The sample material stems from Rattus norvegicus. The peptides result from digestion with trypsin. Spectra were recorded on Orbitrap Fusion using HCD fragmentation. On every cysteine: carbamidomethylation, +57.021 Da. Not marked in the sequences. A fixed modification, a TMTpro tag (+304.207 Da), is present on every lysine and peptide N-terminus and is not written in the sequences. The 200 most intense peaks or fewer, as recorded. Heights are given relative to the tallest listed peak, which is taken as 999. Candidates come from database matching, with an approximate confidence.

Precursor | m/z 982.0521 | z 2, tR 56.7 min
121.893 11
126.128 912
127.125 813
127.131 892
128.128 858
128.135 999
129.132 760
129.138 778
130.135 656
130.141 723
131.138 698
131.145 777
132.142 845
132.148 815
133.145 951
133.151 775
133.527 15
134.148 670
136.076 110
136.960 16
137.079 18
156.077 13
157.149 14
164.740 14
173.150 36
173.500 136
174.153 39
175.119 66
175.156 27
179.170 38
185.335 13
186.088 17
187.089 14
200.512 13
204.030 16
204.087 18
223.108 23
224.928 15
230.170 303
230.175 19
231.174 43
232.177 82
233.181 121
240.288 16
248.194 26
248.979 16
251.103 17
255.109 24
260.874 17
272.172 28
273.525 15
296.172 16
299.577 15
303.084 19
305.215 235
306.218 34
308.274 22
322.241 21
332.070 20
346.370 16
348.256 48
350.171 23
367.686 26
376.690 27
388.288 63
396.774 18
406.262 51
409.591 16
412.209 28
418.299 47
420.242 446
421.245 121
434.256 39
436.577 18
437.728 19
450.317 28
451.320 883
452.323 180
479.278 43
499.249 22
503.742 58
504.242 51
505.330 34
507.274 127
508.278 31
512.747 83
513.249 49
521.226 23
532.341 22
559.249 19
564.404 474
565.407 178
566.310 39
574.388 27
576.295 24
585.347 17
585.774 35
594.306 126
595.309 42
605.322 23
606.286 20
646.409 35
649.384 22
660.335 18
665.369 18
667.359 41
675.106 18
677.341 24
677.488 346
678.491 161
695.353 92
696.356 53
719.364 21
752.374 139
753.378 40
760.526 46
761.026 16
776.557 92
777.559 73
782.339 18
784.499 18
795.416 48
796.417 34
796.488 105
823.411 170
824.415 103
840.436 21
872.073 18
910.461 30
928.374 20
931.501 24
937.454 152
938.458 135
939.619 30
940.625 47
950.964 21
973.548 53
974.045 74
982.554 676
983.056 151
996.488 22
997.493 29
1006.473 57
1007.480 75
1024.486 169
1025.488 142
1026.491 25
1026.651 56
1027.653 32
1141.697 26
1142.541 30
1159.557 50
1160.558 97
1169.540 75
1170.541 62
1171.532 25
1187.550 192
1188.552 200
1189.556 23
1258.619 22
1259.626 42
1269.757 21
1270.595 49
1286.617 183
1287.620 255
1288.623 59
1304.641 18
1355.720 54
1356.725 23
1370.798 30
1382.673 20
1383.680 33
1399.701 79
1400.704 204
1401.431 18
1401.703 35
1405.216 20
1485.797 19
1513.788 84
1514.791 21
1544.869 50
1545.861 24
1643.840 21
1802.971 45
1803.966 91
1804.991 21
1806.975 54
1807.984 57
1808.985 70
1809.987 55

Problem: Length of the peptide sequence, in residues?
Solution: Peptide length = 13 residues.

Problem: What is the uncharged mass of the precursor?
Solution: 1962.090 Da; that is (m/z − 1.00728) times 2.

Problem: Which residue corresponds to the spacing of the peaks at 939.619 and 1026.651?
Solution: The step is 87.032; serine (S) has residue mass 87.032 and matches it.

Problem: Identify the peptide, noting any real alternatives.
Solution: DSSTGANSYVIIK
Confidence in the match: almost certain
Runners-up: none close

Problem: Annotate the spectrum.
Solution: 126.128: reporter ion, 127.125: reporter ion, 127.131: reporter ion, 128.128: reporter ion, 128.135: reporter ion, 129.132: reporter ion, 129.138: reporter ion, 130.135: reporter ion, 130.141: reporter ion, 131.138: reporter ion, 131.145: reporter ion, 132.142: reporter ion, 132.148: reporter ion, 133.145: reporter ion, 133.151: reporter ion, 134.148: reporter ion, 136.076: immonium Y, 137.079: immonium Y isotope, 186.088: int(AN), 223.108: int(SY-CO), 251.103: int(SY), 305.215: tag ion, 306.218: tag ion isotope, 350.171: int(SYV), 420.242: b1, 421.245: b1 isotope, 451.320: y1, 452.323: y1 isotope, 479.278: a2, 507.274: b2, 508.278: b2 isotope, 564.404: y2, 565.407: y2 isotope, 566.310: a3, 576.295: b3-H2O, 594.306: b3, 595.309: b3 isotope, 667.359: a4, 677.341: b4-H2O, 677.488: y3, 678.491: y3 isotope, 695.353: b4, 696.356: b4 isotope, 752.374: b5, 753.378: b5 isotope, 776.557: y4, 777.559: y4 isotope, 795.416: a6, 796.417: a6 isotope, 823.411: b6, 824.415: b6 isotope, 937.454: b7, 938.458: b7 isotope, 939.619: y5, 973.548: p-NH3 2+, 974.045: p-NH3 2+ isotope, 996.488: a8, 1006.473: b8-H2O, 1024.486: b8, 1025.488: b8 isotope, 1026.491: b8 2nd isotope, 1026.651: y6, 1027.653: y6 isotope, 1159.557: a9, 1169.540: b9-H2O, 1170.541: b9-H2O isotope, 1187.550: b9, 1188.552: b9 isotope, 1189.556: b9 2nd isotope, 1258.619: a10, 1286.617: b10, 1287.620: b10 isotope, 1288.623: b10 2nd isotope, 1382.673: b11-NH3, 1383.680: b11-NH3 isotope, 1399.701: b11

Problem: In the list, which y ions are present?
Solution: y1, y2, y3, y4, y5 and y6.

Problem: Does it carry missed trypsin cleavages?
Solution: No missed sites.